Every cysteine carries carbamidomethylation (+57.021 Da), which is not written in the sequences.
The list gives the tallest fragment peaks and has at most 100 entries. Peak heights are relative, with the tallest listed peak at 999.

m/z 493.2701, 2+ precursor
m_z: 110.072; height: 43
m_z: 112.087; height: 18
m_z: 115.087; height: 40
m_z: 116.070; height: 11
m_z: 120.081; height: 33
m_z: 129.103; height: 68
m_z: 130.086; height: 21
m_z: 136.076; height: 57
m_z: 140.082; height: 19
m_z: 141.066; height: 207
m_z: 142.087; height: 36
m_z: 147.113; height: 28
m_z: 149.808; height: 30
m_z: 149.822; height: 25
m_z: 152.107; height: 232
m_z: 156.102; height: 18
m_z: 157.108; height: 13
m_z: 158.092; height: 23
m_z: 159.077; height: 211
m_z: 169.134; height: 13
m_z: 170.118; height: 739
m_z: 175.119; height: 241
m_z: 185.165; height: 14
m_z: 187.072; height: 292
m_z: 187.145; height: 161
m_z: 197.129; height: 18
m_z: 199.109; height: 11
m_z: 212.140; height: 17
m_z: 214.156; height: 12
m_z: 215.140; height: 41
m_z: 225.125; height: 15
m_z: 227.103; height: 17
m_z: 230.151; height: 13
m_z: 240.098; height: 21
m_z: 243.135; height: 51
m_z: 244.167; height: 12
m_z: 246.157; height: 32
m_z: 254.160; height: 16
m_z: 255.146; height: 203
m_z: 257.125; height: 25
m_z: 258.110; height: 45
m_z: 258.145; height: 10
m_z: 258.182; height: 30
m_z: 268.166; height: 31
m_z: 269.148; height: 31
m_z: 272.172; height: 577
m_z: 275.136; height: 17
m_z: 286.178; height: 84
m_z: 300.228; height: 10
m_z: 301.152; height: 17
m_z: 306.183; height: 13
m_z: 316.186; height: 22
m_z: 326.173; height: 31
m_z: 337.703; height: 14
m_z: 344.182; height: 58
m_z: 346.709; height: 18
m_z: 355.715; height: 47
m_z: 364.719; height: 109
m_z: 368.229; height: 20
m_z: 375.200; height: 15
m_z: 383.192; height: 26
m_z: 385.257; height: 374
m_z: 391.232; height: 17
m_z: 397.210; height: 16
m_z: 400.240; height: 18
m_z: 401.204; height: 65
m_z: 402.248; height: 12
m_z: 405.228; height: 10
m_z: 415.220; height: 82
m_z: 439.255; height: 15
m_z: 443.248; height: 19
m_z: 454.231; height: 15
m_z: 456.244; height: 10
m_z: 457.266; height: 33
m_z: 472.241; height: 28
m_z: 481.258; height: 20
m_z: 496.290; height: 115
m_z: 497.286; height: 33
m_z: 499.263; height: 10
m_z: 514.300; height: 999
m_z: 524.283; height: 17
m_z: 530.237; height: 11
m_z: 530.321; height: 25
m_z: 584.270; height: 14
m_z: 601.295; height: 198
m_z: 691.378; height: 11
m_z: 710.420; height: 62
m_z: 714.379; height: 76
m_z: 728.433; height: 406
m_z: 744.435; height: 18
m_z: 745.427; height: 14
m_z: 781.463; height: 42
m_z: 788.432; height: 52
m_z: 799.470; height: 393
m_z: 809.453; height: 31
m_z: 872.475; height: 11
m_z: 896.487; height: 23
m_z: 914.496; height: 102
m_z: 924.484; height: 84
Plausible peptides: {"ADAK[hydroxyisobutyryl]EIPR": "strong"}
Chemical formula: C42H72N12O15 | Mass error: +1.7 ppm | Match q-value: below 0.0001 | Protein: Rho-associated protein kinase 2 (Rock2, P70336) | Residues: 1219-1226
Fragment matches: Imm-R-NH3 (112.087); y(1)-H2O (157.108); y(1)-NH3 (158.092); a(2) (159.077); y(1) (175.119); b(2) (187.072); int EI-CO (215.140); int EI-H2O (225.125); b(3)-H2O (240.098); int EI (243.135); y(2)-H2O (254.160); y(2)-NH3 (255.146); b(3) (258.110); int AK[hydroxyisobutyryl]-CO (258.182); y(2) (272.172); int AK[hydroxyisobutyryl] (286.178); int K[hydroxyisobutyryl]E-CO (316.186); int K[hydroxyisobutyryl]E-H2O (326.173); int K[hydroxyisobutyryl]E (344.182); y(5)-H2O++ (355.715); y(5)++ (364.719); y(3)-NH3 (368.229); y(3) (385.257); y(6)-H2O++ (391.232); b(7)-H2O++ (397.210); y(6)++ (400.240); int DAK[hydroxyisobutyryl] (401.204); int AK[hydroxyisobutyryl]E (415.220); int K[hydroxyisobutyryl]EI-H2O (439.255); b(4)-H2O (454.231); int K[hydroxyisobutyryl]EI (457.266); b(4) (472.241); y(4)-H2O (496.290); y(4) (514.300); y(5)-H2O (710.420); y(5) (728.433); y(6)-H2O (781.463); y(6) (799.470); y(7)-H2O (896.487); y(7) (914.496)

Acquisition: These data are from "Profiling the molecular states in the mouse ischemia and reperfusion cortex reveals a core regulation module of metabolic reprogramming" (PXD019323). The biological source of the sample is Mus musculus. Protein digestion was performed with trypsin. Fragment spectra were generated by HCD and measured on Q Exactive Plus.